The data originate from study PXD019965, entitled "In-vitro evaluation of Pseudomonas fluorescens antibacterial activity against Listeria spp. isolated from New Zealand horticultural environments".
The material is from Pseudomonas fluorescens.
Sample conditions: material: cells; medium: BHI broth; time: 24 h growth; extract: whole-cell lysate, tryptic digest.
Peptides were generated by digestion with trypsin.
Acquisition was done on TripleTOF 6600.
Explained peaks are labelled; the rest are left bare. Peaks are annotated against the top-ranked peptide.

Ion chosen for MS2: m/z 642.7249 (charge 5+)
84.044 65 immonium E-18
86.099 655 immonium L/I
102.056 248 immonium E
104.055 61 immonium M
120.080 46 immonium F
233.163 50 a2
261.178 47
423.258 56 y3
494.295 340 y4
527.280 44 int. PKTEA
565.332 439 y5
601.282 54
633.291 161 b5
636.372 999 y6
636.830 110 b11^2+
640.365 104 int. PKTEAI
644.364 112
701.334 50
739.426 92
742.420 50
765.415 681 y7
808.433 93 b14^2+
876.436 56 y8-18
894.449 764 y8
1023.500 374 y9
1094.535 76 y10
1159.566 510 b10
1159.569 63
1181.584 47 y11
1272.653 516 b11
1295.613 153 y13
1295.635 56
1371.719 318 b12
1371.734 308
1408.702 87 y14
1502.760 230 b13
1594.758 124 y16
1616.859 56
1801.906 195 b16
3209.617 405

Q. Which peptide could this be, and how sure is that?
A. LFQEDPKTEAIVMIGEIGGSAEEEAAAYIK
Posterior probability: 0.99

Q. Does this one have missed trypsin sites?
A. No cut occurred after K7, so the count is 1.

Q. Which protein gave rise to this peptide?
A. Succinate--CoA ligase [ADP-forming] subunit alpha (sucD, Q3KFU5), residues 194 to 223.